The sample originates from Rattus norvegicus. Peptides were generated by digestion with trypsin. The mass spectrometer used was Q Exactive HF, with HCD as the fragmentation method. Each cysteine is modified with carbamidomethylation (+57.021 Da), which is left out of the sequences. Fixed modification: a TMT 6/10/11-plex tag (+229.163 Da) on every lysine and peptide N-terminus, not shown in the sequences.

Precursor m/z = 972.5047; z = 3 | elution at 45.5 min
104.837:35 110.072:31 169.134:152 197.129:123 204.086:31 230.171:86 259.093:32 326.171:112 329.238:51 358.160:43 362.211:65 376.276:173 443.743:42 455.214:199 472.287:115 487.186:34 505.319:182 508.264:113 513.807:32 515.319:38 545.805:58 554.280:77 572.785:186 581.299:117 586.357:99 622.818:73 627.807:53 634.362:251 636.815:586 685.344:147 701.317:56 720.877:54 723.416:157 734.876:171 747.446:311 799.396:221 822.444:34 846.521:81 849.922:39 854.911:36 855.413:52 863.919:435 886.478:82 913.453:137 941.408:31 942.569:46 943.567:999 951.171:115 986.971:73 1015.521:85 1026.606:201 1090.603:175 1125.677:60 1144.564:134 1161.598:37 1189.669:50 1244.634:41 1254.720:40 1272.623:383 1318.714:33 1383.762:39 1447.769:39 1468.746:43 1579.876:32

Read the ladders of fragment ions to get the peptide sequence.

At charge 3+, a precursor m/z of 972.5047 gives a neutral mass of 2914.492 Da.

The y ladder begins at 19.018 (water plus a proton) and is read from the C-terminus:
y1 376.276: +357.258 = K(+229.16)
y2 505.319: +129.043 = E
y3 634.362: +129.043 = E
y4 747.446: +113.084 = L/I
y5 846.521: +99.075 = V
y6 943.567: +97.046 = P
y7 1090.603: +147.036 = M(+15.99)
y8 1189.669: +99.066 = V
y9 1318.714: +129.045 = E
y10 1447.769: +129.055 = E
The whole peptide (MH+) lies 1467.73 above the last y ion, matching a stretch of undetermined residues

We read the b series from the N-terminus, starting from a proton (1.007):
b1 329.238: +328.231 = V with the terminal +229.16
b2 515.319: +186.081 = W
b3 586.357: +71.038 = A
b4 723.416: +137.059 = H
b5 886.478: +163.062 = Y
b6 1015.521: +129.043 = E
b7 1144.564: +129.043 = E
b8 1272.623: +128.059 = Q
b10 1468.746: +196.123 = a mass that would fit P + V

Result: VWAHYEEQ[gap 196.123]EEVM[Oxidation]PVLEEK, incomplete where a mass is shown. L stands for leucine or isoleucine, which have the same mass.

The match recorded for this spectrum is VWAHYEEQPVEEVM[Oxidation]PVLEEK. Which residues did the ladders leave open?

The gap of 196.123 is PV, calculated 196.121.
Calculated mass 2914.483 Da; observed 2914.492 Da.

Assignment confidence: very high
Annotated peaks:
| m/z | ion |
|---|---|
| 110.072 | Imm-H |
| 169.134 | int(PV-CO) |
| 197.129 | int(PV) |
| 230.171 | tag ion |
| 259.093 | int(EE) |
| 326.171 | int(PVE) |
| 329.238 | b(1) |
| 358.160 | int(VEE) |
| 362.211 | b(4) 2+ |
| 376.276 | y(1) |
| 443.743 | b(5) 2+ |
| 455.214 | int(PVEE) |
| 472.287 | y(6) 2+ |
| 505.319 | y(2) |
| 508.264 | b(6) 2+ |
| 513.807 | y(7)-CH4SO 2+ |
| 515.319 | b(2) |
| 545.805 | y(7) 2+ |
| 554.280 | int(PVEEV) |
| 572.785 | b(7) 2+ |
| 586.357 | b(3) |
| 627.807 | b(8)-H2O 2+ |
| 634.362 | y(3) |
| 636.815 | b(8) 2+ |
| 685.344 | b(9) 2+ |
| 701.317 | int(PVEEVM[Oxidation]) |
| 723.416 | b(4) |
| 734.876 | b(10) 2+ |
| 747.446 | y(4) |
| 799.396 | b(11) 2+ |
| 822.444 | y(12) 2+ |
| 846.521 | y(5) |
| 854.911 | b(12)-H2O 2+ |
| 855.413 | b(12)-NH3 2+ |
| 863.919 | b(12) 2+ |
| 886.478 | b(5) |
| 913.453 | b(13) 2+ |
| 943.567 | y(6) |
| 951.171 | precursor-CH4SO 3+ |
| 986.971 | b(14) 2+ |
| 1015.521 | b(6) |
| 1026.606 | y(7)-CH4SO |
| 1090.603 | y(7) |
| 1125.677 | y(8)-CH4SO |
| 1144.564 | b(7) |
| 1189.669 | y(8) |
| 1244.634 | a(8) |
| 1254.720 | y(9)-CH4SO |
| 1272.623 | b(8) |
| 1318.714 | y(9) |
| 1383.762 | y(10)-CH4SO |
| 1447.769 | y(10) |
| 1468.746 | b(10) |
| 1579.876 | y(12)-CH4SO |